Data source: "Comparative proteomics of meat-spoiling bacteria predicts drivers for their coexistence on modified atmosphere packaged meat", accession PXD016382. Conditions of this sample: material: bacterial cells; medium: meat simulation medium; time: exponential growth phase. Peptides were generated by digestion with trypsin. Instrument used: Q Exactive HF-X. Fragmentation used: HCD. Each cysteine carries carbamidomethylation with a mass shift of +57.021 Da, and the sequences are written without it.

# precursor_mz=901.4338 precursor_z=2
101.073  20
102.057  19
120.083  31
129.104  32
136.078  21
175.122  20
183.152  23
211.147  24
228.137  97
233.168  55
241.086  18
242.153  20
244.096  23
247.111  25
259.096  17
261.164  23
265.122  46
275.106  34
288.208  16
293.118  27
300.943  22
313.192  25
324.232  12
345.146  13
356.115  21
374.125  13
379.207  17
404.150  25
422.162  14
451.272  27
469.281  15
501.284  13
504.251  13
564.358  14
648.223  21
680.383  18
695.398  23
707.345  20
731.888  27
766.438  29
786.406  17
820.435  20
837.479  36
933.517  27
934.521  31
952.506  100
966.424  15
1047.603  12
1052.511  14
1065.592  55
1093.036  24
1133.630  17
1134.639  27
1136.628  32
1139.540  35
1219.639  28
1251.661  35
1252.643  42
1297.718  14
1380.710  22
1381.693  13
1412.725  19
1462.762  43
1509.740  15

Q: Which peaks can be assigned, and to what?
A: 175.122 (y(1) +R); 288.208 (y(2) +L); 451.272 (y(3) +Y); 564.358 (y(4) +L); 695.398 (y(5) +M); 766.438 (y(6) +A); 837.479 (y(7) +A); 952.506 (y(8) +D); 1065.592 (y(9) +I); 1136.628 (y(10) +A); 1251.661 (y(11) +D); 1380.710 (y(12) +E); 1509.740 (y(13) +E); 293.118 (b(2) +EY); 422.162 (b(3) +E); 275.106 (b(2)-18); 404.150 (b(3)-18); 648.223 (b(5)-18); 102.057 (a(1)); 265.122 (a(2)); 356.115 (internal-EED-18); 374.125 (internal-EED); 136.078 (imm Y)

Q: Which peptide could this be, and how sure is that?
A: EYEEDAIDAAMLYLR
Chance of being right: 0.99
Another precursor seems to contribute: FIQDYSILINDVMTK, charge 2, m/z 900.48; its peaks: 261.164 (b(2)); 379.207 (y(3)); 504.251 (b(4)); 707.345 (y(6)); 820.435 (y(7)); 933.517 (y(8))